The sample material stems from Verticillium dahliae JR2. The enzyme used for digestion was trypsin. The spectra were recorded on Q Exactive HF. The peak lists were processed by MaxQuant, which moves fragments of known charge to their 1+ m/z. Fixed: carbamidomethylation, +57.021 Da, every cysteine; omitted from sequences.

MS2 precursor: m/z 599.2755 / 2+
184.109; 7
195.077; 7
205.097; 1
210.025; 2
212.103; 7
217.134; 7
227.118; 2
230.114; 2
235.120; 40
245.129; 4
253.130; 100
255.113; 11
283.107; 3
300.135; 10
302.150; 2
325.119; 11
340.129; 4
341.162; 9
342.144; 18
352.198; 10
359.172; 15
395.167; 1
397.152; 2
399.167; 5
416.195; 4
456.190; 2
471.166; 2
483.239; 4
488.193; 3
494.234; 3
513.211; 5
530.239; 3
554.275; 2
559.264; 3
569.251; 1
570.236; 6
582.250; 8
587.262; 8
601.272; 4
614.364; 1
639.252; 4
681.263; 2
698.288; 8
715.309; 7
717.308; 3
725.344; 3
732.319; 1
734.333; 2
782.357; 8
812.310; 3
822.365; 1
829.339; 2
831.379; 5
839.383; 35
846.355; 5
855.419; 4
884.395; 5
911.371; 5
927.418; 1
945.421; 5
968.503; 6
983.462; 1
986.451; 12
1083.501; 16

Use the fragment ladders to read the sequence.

Converting the precursor at m/z 599.2755 (2+) to neutral mass gives 1196.536 Da.

From the C-terminus, the y series, with water plus one proton (19.018) as its origin:
y2 253.130: +234.112 = a gap that may be A + Y, or F + S, or H + P (this step gives no order)
y3 352.198: +99.068 = V
y4 483.239: +131.041 = M
y5 554.275: +71.036 = A
y7 725.344: +171.069 = a gap that may be G + N (this step gives no order)
y8 782.357: +57.013 = G
y9 839.383: +57.026 = G
y10 986.451: +147.068 = F
y11 1083.501: +97.050 = P
Step from the final y ion to the whole peptide (MH+): 114.04 = N

b ions, from the N-terminus, starting at a proton (1.007):
b2 212.103: +211.096 = a gap that may be N + P (this step gives no order)
b3 359.172: +147.069 = F
b4 416.195: +57.023 = G
b 530.239: +114.044 = tentatively N, or G + G
b 715.309: +185.070 = a gap that may be A + N, or G + Q (this step gives no order)
b 846.355: +131.046 = M
b 945.421: +99.066 = V
The gap from the last b ion to the whole peptide (MH+, less water) is 234.11, which corresponds to a gap that may be A + Y, or F + S, or H + P (this step gives no order)

Across the two ladders, b 530.239 to the complement of y 725.344: 57.03 = G
Across the two ladders, b 530.239 to the complement of y 554.275: 114.04 = N

The steps fix NPFGGGNAMV[234.112], where a mass stands for residues that they leave open.

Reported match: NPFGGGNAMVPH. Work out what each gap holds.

PH accounts for the 234.112 gap (calc. 234.112).
Total: 1196.540 Da calculated, 1196.536 Da from the precursor.

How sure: 99%
Fragment ions: y2 +PH = 253.130; y3 +V = 352.198; y4 +M = 483.239; y5 +A = 554.275; y7 +GN = 725.344; y8 +G = 782.357; y9 +G = 839.383; y10 +F = 986.451; y11 +P = 1083.501; b2 +NP = 212.103; b3 +F = 359.172; b4 +G = 416.195; b6 +GG = 530.239; b8 +NA = 715.309; b9 +M = 846.355; b10 +V = 945.421; y2-H2O = 235.120; y9-NH3 = 822.365; b2-NH3 = 195.077; b3-H2O = 341.162; b3-NH3 = 342.144; b4-NH3 = 399.167; b5-NH3 = 456.190; b6-NH3 = 513.211; b8-NH3 = 698.288; b9-NH3 = 829.339; b10-H2O = 927.418; a2 = 184.109; internal-FG = 205.097; internal-PF-CO = 217.134; internal-PF = 245.129; internal-PFG = 302.150